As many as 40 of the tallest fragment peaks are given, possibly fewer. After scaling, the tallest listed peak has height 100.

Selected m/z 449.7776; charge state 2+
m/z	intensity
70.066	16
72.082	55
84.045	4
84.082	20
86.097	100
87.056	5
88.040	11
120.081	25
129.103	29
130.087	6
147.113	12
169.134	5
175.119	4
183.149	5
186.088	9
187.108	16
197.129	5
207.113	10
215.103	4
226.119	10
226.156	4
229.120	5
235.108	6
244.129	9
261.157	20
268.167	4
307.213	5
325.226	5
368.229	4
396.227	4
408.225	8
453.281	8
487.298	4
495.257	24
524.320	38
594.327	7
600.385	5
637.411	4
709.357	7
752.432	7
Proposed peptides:
- GQLLAQLR: 0.75
- something unlisted: 0.25
Neutral mass: 897.541 Da
Interpreted peaks:
175.119: y1
487.298: y4
600.385: y5
186.088: b2
594.327: b6-NH3
84.045: immonium Q-NH3
86.097: immonium L/I
Likely interfering peptide: KPVAGALDVSFNK [z=3] - y1 147.113, b2 226.156, y2 261.157, b3 325.226, y3 408.225, b5 453.281, y4 495.257, b6 524.320, b8 752.432

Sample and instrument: The sample under study is from Homo sapiens. Experimental condition: treatment: vehicle (DMSO); time: 7 h; method: label-free. Proteins were digested with trypsin. Peptides were fragmented with HCD.